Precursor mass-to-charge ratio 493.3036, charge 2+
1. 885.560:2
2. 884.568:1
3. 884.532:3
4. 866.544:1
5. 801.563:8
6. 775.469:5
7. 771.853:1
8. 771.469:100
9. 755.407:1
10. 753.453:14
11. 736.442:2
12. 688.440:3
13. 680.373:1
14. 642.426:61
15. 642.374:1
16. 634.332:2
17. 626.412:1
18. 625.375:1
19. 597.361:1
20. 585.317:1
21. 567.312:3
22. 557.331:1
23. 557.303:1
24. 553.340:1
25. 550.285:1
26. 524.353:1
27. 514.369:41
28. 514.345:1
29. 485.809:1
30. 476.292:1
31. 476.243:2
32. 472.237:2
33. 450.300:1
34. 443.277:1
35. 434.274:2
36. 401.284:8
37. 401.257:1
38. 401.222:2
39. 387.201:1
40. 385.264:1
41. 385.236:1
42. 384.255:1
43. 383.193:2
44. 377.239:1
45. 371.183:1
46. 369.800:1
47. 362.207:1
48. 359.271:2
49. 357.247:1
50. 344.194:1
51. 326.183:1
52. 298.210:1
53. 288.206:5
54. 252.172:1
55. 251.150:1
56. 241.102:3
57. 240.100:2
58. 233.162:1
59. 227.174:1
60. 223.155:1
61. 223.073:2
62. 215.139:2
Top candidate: TLEQLLLR, probability 99%
Mods: none
Theoretical neutral mass: 984.5968 Da
Share of listed intensity explained: 75%
Backbone bonds with an ion: 5 of 7
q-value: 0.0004
Source protein: beta-N-acetylhexosaminidase (Amuc_1815, B2UN22)
Measured neutral mass: 984.593 Da
Stretches of unproven order: T1-L2, L7-R8
Explained peaks:
288.206: y2 +LR
401.284: y3 +L
514.369: y4 +L
642.426: y5 +Q
771.469: y6 +E
215.139: b2 +TL
472.237: b4 +EQ
585.317: b5 +L
384.255: y3-NH3
753.453: y6-H2O
866.544: y7-H2O
567.312: b5-H2O
227.174: int(LL)

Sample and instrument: The analysed material came from Akkermansia muciniphila ATCC BAA-835. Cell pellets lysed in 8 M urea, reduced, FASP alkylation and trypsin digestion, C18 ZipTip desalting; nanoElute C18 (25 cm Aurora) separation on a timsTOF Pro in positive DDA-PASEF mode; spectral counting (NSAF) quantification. Conditions of this sample: strain: ATCC BAA-835; treatment: monoculture; medium: BHI base medium; material: cell pellet; time: 24 h. Digest: trypsin. The instrument was timsTOF Pro.